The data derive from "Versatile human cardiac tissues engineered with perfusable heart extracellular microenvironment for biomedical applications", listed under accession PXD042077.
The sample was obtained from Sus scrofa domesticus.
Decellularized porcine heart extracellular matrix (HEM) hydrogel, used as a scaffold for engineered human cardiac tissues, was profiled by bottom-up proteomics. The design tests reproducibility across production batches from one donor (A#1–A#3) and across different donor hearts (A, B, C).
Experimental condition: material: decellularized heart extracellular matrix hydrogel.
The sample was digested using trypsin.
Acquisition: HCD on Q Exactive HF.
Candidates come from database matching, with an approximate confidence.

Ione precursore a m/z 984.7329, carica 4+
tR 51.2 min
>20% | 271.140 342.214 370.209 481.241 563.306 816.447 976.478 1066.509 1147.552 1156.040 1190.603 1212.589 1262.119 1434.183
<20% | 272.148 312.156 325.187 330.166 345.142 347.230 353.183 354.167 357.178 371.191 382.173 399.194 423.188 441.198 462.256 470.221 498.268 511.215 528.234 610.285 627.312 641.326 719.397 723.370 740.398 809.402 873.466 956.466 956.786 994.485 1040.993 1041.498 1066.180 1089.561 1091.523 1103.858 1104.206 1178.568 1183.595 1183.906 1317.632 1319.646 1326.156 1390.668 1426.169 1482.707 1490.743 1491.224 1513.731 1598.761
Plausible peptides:
1) VGNVQELSELSEQVLETLHDAMH[Carbamidomethyl]ETLC[Carbamidomethyl]PGVTDISK, more likely than not
2) VGNVQELSELSEQVLETLH[Carbamidomethyl]DAMHETLC[Carbamidomethyl]PGVTDISK, less likely
Marked peaks for the first candidate: {"b3": 271.140, "int ELS-H2O": 312.156, "int ELS": 330.166, "a4": 342.214, "int SEQ": 345.142, "y3": 347.230, "b4-NH3": 353.183, "int VQE": 357.178, "b4": 370.209, "int QEL": 371.191, "y4": 462.256, "b5-NH3": 481.241, "b5": 498.268, "y5": 563.306, "b6-NH3": 610.285, "b6": 627.312, "y7": 719.397, "b7-NH3": 723.370, "b7": 740.398, "y8": 816.447, "b9": 956.466, "y9": 976.478, "y18++": 1040.993, "y18++ isotope": 1041.498, "y28+++": 1066.180, "y28+++ isotope": 1066.509, "y10": 1089.561, "y19++": 1091.523, "y29+++": 1103.858, "y20++": 1156.040, "y11": 1190.603, "y21++": 1212.589, "y22++": 1262.119, "y23-NH3++": 1317.632, "y12": 1319.646, "y23++": 1326.156, "y24++": 1390.668, "y25++": 1434.183, "y26++": 1490.743, "y13": 1513.731, "y28++": 1598.761}